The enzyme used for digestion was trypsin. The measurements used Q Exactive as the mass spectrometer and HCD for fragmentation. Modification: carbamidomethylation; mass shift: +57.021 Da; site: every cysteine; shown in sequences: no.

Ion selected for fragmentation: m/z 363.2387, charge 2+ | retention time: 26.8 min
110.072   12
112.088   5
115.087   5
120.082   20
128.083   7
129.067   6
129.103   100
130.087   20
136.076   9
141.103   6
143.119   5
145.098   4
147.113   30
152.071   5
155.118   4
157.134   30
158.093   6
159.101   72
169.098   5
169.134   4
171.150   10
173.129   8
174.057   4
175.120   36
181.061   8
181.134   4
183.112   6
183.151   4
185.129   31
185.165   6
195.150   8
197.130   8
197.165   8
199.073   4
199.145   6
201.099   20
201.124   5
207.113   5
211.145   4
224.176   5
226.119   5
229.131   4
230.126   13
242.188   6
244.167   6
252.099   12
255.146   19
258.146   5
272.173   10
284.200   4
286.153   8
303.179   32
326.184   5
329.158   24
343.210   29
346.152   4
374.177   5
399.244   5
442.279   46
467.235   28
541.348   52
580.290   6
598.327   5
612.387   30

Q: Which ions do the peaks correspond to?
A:
175.120: y1 +R
272.173: y2 +P
343.210: y3 +A
442.279: y4 +V
541.348: y5 +V
612.387: y6 +A
185.129: b2 +LA
284.200: b3 +V
158.093: y1-NH3
255.146: y2-NH3
326.184: y3-NH3
157.134: a2
112.088: imm R-NH3

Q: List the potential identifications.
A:
1. LAVVAPR - 0.99

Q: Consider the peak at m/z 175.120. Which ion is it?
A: m/z 175.120 is labelled y1, which refers to the last residue (R), charge 1+.

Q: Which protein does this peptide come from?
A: Unconventional myosin-Ic (MYO1C, O00159), residues 1053 to 1059.

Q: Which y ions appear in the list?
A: y1, y2, y3, y4, y5 and y6.

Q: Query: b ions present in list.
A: b2 and b3.